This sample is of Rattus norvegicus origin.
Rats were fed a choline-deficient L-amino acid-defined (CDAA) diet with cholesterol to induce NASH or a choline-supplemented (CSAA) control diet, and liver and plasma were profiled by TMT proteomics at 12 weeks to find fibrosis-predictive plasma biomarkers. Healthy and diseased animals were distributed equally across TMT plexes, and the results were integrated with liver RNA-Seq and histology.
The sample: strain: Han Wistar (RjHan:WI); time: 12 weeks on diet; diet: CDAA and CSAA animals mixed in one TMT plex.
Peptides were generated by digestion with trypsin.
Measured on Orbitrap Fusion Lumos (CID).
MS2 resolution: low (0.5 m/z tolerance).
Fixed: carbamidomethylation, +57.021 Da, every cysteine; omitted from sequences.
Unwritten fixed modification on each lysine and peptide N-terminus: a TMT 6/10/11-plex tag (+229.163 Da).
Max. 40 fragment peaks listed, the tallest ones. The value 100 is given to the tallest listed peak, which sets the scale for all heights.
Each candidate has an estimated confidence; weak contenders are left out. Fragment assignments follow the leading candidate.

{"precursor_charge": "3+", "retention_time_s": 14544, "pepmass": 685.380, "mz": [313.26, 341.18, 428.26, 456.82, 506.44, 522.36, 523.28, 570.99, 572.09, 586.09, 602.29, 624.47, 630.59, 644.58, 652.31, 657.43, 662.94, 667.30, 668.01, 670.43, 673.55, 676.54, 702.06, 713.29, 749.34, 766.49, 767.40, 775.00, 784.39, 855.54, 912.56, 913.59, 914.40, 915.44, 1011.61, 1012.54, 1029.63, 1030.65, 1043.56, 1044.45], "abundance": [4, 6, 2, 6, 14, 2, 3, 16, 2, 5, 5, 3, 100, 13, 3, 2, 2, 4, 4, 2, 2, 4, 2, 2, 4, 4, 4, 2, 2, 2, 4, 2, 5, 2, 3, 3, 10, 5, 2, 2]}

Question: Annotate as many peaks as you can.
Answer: 523.28 y2 +KF, 652.31 y3 +E, 767.40 y4 +D, 914.40 y5 +F, 1043.56 y6 +E, 855.54 b6, 912.56 b7 +G, 456.82 b7²⁺, 1011.61 b8 +V, 506.44 b8²⁺, 570.99 b9²⁺ +E, 644.58 b10²⁺ +F, 630.59 b13³⁺ +DEK, 749.34 y4-H2O, 624.47 b3-H2O, 913.59 b7 13C, 915.44 y5 13C, 1012.54 b8 13C, 1044.45 y6 13C

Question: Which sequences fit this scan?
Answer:
1. WLLAAAGVEFDEKF (confidence 99%)

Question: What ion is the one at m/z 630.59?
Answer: m/z 630.59 is due to b13³⁺, that is, the first 13 residues (WLLAAAGVEFDEK), charge 3+.

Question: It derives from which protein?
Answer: Glutathione S-transferase alpha-1 (Gsta1, P00502), residues 21 to 34 (other genes whose proteins hold it: 1).